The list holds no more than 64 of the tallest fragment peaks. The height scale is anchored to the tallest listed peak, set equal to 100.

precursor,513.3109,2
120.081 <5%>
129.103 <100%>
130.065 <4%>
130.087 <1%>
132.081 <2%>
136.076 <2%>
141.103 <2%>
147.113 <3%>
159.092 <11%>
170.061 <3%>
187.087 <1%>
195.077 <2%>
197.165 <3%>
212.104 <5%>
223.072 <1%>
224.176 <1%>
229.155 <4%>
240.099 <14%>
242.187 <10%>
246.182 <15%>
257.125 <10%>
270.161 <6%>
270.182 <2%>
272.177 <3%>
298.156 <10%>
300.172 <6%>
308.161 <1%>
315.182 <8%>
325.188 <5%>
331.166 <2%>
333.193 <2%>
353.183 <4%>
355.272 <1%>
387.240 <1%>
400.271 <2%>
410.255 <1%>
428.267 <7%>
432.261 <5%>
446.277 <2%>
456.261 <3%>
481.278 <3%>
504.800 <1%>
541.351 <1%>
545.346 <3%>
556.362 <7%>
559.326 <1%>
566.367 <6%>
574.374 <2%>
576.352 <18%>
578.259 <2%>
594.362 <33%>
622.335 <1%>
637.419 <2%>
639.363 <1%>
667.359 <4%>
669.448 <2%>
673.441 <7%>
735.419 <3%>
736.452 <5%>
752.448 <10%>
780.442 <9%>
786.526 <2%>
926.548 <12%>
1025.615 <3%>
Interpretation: [Gln->pyro-Glu]-QQIKLWKV [confident]
Elemental formula: C50H80N12O11
Mass error: +0.3 ppm
Share of listed intensity explained: 43%
Backbone bonds with an ion: 5 of 7
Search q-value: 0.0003
Source protein: Histone RNA hairpin-binding protein (SLBP, Q14493)
Species: Homo sapiens
Residues the ladder does not order: Q1-Q2, K7-V8
Peak annotations:
- 159.09: immonium W
- 212.10: a2
- 223.07: b2-NH3
- 229.16: y2-NH3
- 240.10: b2
- 246.18: y2
- 325.19: a3
- 353.18: b3
- 355.27: int. IKL
- 428.27: int. KLW
- 432.26: y3
- 481.28: b4
- 504.80: p-NH3^2
- 541.35: int. IKLW
- 545.35: y4
- 556.36: int. KLWK
- 566.37: a5
- 576.35: b5-H2O
- 594.36: b5
- 673.44: y5
- 752.45: a6
- 780.44: b6
- 786.53: y6
- 1025.62: p

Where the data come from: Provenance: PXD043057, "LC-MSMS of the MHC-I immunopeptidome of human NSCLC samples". Species of origin: Homo sapiens. Conditions of this sample: material: lung tumor tissue; clinical group: non-small cell lung carcinoma; extract: MHC class I immunoprecipitation (W6/32), eluted peptides. Note that the peptides were measured with no protease digestion. Mass spectrometer: orbitrap.